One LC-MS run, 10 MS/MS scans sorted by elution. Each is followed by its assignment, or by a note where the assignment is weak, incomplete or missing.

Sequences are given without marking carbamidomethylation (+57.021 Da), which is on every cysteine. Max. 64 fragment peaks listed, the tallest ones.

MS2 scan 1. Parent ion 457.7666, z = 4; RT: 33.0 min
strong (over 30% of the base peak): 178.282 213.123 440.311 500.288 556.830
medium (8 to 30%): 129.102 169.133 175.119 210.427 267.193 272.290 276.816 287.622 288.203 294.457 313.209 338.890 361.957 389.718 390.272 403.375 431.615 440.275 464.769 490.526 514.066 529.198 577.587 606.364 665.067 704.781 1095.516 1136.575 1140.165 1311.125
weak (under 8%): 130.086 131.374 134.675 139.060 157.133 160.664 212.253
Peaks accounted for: [(175.119, "y1"), (288.203, "y2"), (464.769, "y8^2+"), (500.288, "y9^2+"), (556.830, "y10^2+"), (606.364, "y11^2+")]
Match: M[+15.9949]LDKIVIANRGEIALR
Assignment confidence: 90%
Observed mass: 1827.037 Da

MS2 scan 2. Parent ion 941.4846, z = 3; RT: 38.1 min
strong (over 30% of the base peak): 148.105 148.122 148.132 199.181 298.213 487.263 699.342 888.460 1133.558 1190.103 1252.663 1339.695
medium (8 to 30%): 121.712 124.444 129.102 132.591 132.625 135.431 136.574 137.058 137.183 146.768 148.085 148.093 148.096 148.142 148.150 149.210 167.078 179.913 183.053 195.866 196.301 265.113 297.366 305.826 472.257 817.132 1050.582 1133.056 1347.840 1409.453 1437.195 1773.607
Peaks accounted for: [(199.181, "a2"), (298.213, "b3"), (487.263, "y5"), (699.342, "y7"), (1133.056, "y23^2+"), (1252.663, "y13"), (1339.695, "y14")]
Match: ILAM[+15.9949]LGDSVTTDHISPAGSIKPDSPAGR
Assignment confidence: 60%
Other contenders: none of these (40%)
Observed mass: 2821.432 Da

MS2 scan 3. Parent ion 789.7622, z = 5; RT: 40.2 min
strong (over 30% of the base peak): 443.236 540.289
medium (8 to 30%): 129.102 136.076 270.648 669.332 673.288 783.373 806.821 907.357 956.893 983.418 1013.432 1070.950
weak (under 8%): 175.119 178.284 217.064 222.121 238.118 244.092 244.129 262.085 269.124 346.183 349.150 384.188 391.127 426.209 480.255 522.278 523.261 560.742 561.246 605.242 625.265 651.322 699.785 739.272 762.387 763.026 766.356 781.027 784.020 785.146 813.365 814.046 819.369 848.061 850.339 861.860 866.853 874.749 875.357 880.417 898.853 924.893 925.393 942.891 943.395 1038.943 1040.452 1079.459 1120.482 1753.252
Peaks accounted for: [(136.076, "Y immonium"), (175.119, "y1"), (222.121, "y4^2+"), (244.092, "internal-NE"), (244.129, "internal-DK"), (262.085, "internal-M[+15.9949]N"), (269.124, "internal-PGN"), (270.648, "y5^2+"), (346.183, "y3"), (349.150, "internal-YGQ"), (391.127, "internal-M[+15.9949]NE"), (426.209, "b4-18"), (443.236, "y4"), (523.261, "y5-17"), (540.289, "y5"), (560.742, "b9^2+"), (561.246, "b9^2+ 13C"), (605.242, "b15^3+"), (625.265, "b10^2+"), (651.322, "y6-18"), (669.332, "y6"), (673.288, "b6"), (783.373, "y7"), (806.821, "b13^2+"), (850.339, "b14^2+"), (907.357, "b15^2+"), (956.893, "b16^2+"), (983.418, "b8"), (1013.432, "b17^2+"), (1040.452, "y9-18"), (1070.950, "b18^2+"), (1120.482, "b9")]
Match: TREGNDFYHEM[+15.9949]TDSNVIDKVSLVYGQM[+15.9949]NEPPGNR
Assignment confidence: 90%
Observed mass: 3943.775 Da

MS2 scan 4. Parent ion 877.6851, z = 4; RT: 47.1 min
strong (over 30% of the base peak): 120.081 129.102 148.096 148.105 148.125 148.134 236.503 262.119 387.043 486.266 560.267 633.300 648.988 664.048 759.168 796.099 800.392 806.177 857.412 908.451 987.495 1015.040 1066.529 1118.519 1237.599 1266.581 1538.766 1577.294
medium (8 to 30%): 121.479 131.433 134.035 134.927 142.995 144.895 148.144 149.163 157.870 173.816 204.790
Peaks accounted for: [(120.081, "F immonium"), (129.102, "y1-18"), (486.266, "y5"), (633.300, "y6"), (800.392, "b7"), (857.412, "b8"), (908.451, "y19^2+"), (987.495, "y10"), (1118.519, "b10")]
Match: NRELSAEGFNFIGTGVSGGEEGALKGPSIM[+15.9949]PGGQK
Assignment confidence: 60%
Other contenders: none of these (40%)
Observed mass: 3506.711 Da

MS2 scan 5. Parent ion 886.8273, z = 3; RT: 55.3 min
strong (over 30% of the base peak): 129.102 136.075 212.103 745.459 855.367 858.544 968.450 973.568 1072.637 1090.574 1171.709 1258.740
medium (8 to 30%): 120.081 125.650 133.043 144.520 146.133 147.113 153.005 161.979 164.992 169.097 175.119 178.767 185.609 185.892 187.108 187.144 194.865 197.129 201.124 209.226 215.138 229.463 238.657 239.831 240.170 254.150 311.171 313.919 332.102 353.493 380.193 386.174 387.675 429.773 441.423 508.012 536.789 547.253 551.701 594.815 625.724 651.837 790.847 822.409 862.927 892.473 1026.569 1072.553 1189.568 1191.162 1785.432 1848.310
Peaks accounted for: [(120.081, "F immonium"), (129.102, "y1-18"), (147.113, "y1"), (169.097, "internal-VS-18"), (187.108, "internal-VS"), (187.144, "a2"), (197.129, "b2-18"), (201.124, "internal-TV"), (212.103, "internal-PN"), (215.138, "b2"), (254.150, "b3-18"), (311.171, "internal-PNV"), (429.773, "y7^2+"), (536.789, "b10-18^2+"), (745.459, "y6"), (858.544, "y7"), (892.473, "b8"), (973.568, "y8"), (1026.569, "b10-64"), (1072.553, "b10-18"), (1072.637, "y9"), (1090.574, "b10"), (1171.709, "y10"), (1258.740, "y11")]
Match: LTGM[+15.9949]AFRVPTPNVSVVDLTVRLEK
Assignment confidence: 90%
Observed mass: 2657.460 Da

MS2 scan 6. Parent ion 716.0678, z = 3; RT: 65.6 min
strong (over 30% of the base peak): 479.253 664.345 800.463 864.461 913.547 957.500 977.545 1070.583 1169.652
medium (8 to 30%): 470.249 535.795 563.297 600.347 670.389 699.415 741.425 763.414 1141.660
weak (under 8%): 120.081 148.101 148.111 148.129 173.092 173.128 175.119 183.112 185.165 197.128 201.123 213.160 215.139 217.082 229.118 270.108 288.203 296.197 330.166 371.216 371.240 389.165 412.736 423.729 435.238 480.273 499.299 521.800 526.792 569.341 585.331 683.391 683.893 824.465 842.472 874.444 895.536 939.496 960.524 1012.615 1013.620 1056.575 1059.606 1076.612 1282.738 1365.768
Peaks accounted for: [(173.092, "internal-TA"), (173.128, "internal-TV-28"), (175.119, "y1"), (183.112, "internal-TV-18"), (185.165, "internal-LV-28"), (197.128, "internal-IT-18"), (201.123, "internal-TV"), (213.160, "internal-LV"), (215.139, "internal-IT"), (217.082, "internal-TD"), (229.118, "internal-DL"), (288.203, "y2"), (330.166, "internal-TDL"), (371.216, "b7^2+"), (371.240, "a3"), (389.165, "internal-TATD"), (412.736, "b8-18^2+"), (423.729, "y7-18^2+"), (435.238, "y3"), (470.249, "b9-18^2+"), (479.253, "b9^2+"), (480.273, "y8-18^2+"), (499.299, "y4-64"), (526.792, "b10-18^2+"), (535.795, "b10^2+"), (563.297, "y4"), (569.341, "b5"), (585.331, "b11^2+"), (600.347, "y5-64"), (664.345, "y5"), (670.389, "b6"), (683.391, "b13-18^2+"), (683.893, "b13-18^2+ 13C"), (699.415, "y6-64"), (741.425, "b7"), (763.414, "y6"), (800.463, "y7-64"), (824.465, "b8-18"), (842.472, "b8"), (864.461, "y7"), (913.547, "y8-64"), (939.496, "b9-18"), (957.500, "b9"), (960.524, "y8-17"), (977.545, "y8"), (1012.615, "y9-64"), (1013.620, "y9-64 13C"), (1070.583, "b10"), (1076.612, "y9"), (1141.660, "a11"), (1169.652, "b11"), (1282.738, "b12"), (1365.768, "b13-18")]
Match: LREGITATDLVLTVTQM[+15.9949]LR
Assignment confidence: 99%
Observed mass: 2145.182 Da

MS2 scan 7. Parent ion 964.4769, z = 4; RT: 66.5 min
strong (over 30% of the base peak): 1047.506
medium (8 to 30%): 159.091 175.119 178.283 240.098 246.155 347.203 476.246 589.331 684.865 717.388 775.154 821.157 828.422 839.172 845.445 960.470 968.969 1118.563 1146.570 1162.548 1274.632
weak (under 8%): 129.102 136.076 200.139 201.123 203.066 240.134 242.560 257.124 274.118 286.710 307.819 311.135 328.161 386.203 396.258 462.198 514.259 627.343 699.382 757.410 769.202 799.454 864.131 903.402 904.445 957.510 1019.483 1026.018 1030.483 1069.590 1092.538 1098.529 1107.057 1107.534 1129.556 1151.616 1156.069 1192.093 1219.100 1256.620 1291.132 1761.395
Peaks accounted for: [(136.076, "Y immonium"), (159.091, "W immonium"), (175.119, "y1"), (203.066, "internal-SD"), (240.134, "b2-17"), (246.155, "y2"), (257.124, "internal-QQ"), (274.118, "internal-SW"), (328.161, "internal-AQQ"), (347.203, "y3"), (386.203, "b3"), (476.246, "y4"), (514.259, "b4"), (589.331, "y5"), (699.382, "y6-18"), (717.388, "y6"), (828.422, "y7-17"), (845.445, "y7"), (960.470, "y8"), (1019.483, "b9"), (1030.483, "y9-17"), (1047.506, "y9"), (1107.057, "y20-17^2+"), (1129.556, "y10-17"), (1146.570, "y10"), (1156.069, "b20^2+"), (1256.620, "y11-18"), (1274.632, "y11"), (1291.132, "b23^2+")]
Match: QKEQFSDGVGYSWIDTLKEVAAQQVSDQQLETAR
Assignment confidence: 90%
Observed mass: 3853.878 Da

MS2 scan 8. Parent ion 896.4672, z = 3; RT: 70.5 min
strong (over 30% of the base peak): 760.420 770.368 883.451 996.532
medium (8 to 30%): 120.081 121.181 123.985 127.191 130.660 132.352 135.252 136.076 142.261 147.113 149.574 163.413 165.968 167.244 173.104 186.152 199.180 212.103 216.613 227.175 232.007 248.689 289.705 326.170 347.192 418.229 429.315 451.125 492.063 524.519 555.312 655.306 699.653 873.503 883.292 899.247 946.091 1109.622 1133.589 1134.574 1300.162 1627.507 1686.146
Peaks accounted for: [(147.113, "y1"), (199.180, "internal-II-28"), (227.175, "internal-II"), (326.170, "internal-PDI"), (347.192, "y3"), (418.229, "y4"), (555.312, "b11^2+"), (760.420, "y7"), (770.368, "b8"), (873.503, "y8"), (883.451, "b9"), (996.532, "b10"), (1109.622, "b11"), (1133.589, "y10")]
Match: DSGGKPDIILIATGSEMEITLQAAEK
Assignment confidence: 90%
Observed mass: 2686.380 Da

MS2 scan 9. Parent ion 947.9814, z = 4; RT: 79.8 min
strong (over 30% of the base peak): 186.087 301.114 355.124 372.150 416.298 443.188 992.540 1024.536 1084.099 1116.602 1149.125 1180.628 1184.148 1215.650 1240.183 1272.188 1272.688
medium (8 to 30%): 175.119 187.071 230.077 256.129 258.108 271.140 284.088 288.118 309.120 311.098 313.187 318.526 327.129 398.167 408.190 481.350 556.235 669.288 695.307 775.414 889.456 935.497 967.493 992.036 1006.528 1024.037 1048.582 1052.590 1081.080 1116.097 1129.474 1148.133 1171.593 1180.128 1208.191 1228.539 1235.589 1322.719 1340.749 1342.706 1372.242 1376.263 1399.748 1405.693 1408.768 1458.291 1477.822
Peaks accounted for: [(175.119, "y1"), (186.087, "b2"), (187.071, "internal-DA"), (230.077, "internal-ND"), (258.108, "internal-DAA"), (271.140, "internal-AQA"), (284.088, "b3-17"), (288.118, "internal-TEG"), (301.114, "b3"), (313.187, "internal-LAQ"), (355.124, "b4-17"), (372.150, "b4"), (416.298, "y3"), (443.188, "b5"), (775.414, "y6"), (889.456, "y7"), (935.497, "y18-64^2+"), (967.493, "y18^2+"), (992.036, "y19-64^2+"), (992.540, "y19-64^2+ 13C"), (1024.037, "y19^2+"), (1024.536, "y19^2+ 13C"), (1084.099, "y21-64^2+"), (1116.097, "y21^2+"), (1116.602, "y21^2+ 13C"), (1129.474, "b13-18"), (1148.133, "y22-64^2+"), (1171.593, "y11-64"), (1180.128, "y22^2+"), (1215.650, "y23^2+"), (1228.539, "b14-18"), (1235.589, "y11"), (1240.183, "y24-64^2+"), (1272.188, "y24^2+"), (1272.688, "y24^2+ 13C"), (1372.242, "y26^2+"), (1405.693, "y13"), (1458.291, "y28^2+")]
Match: ANDAAGDGTTTATVLAQAIITEGLKAVAAGM[+15.9949]NPM[+15.9949]DLKR
Assignment confidence: 90%
Observed mass: 3787.896 Da

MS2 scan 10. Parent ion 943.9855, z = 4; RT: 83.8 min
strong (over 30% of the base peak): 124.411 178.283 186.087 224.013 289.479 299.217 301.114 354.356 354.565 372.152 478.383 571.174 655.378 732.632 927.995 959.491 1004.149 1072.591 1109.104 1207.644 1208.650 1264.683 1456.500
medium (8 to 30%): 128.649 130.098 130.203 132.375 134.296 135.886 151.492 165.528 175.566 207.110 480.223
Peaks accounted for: [(186.087, "b2"), (301.114, "b3"), (372.152, "b4"), (959.491, "y18^2+"), (1072.591, "y20^2+"), (1207.644, "y23^2+")]
Match: ANDAAGDGTTTATVLAQAIITEGLKAVAAGM[+15.9949]NPMDLKR
Assignment confidence: 35%
Other contenders: ANDAAGDGTTTATVLAQAIITEGLKAVAAGMNPM[+15.9949]DLKR (25%); none of these (40%)
Observed mass: 3771.913 Da

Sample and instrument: The biological material was derived from Escherichia coli. The study develops a neural network (xiRT) to predict chromatographic retention times of crosslinked peptides and uses them to rescore crosslink identifications. Data come from a DSS-crosslinked E. coli lysate separated by SEC, SCX, hSAX and reversed-phase chromatography, and from a crosslinked Fanconi anaemia monoubiquitin ligase complex separated by SCX and reversed phase. Conditions of this sample: material: Fanconi anaemia monoubiquitin ligase complex; extract: SCX fractionation; fraction: SCX 25 to 28. Digestion: trypsin. Instrument of acquisition: Q Exactive.